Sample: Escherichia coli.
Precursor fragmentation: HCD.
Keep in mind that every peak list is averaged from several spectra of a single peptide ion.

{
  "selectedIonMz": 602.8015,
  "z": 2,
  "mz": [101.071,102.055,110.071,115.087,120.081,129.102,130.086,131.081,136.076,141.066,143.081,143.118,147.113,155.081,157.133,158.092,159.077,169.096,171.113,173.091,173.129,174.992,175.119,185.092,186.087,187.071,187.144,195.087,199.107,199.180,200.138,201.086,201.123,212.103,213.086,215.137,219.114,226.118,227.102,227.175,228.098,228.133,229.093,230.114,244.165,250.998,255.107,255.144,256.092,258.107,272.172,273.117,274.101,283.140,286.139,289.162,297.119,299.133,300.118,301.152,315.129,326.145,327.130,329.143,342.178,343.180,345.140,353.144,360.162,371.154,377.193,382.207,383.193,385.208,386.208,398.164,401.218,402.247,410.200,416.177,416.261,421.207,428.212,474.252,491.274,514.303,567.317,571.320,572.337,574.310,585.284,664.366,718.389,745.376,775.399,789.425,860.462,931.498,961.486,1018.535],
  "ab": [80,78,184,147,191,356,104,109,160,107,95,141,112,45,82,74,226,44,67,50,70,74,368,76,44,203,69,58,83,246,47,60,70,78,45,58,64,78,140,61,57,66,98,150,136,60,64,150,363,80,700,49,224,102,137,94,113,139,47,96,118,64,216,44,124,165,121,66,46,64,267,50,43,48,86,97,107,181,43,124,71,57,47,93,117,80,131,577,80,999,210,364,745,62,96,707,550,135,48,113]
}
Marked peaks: y1 175.119 | y2 272.172 | y3 401.218 | y4 514.303 | y5 571.320 | y6 718.389 | y7 789.425 | y8 860.462 | y9 931.498 | y10 1018.535 | b2 187.071 | b3 274.101 | b4 345.140 | b5 416.177 | y1-NH3 158.092 | y2-NH3 255.144 | y7-H2O^2+ 386.208 | b3-H2O 256.092 | b4-H2O 327.130 | b5-H2O 398.164 | a2 159.077 | int AA-CO 115.087 | int AA 143.081 | int GI-CO 143.118 | int GI 171.113 | int EP-CO 199.107 | int SAA-H2O 212.103 | int AF 219.114 | int EP 227.102 | int SAA 230.114 | int SAAA 301.152 | imm. E 102.055 | imm. F 120.081
Suggested sequence: ADSAAAFGIEPR (99%)
Explained intensity: 50%
Organism: Escherichia coli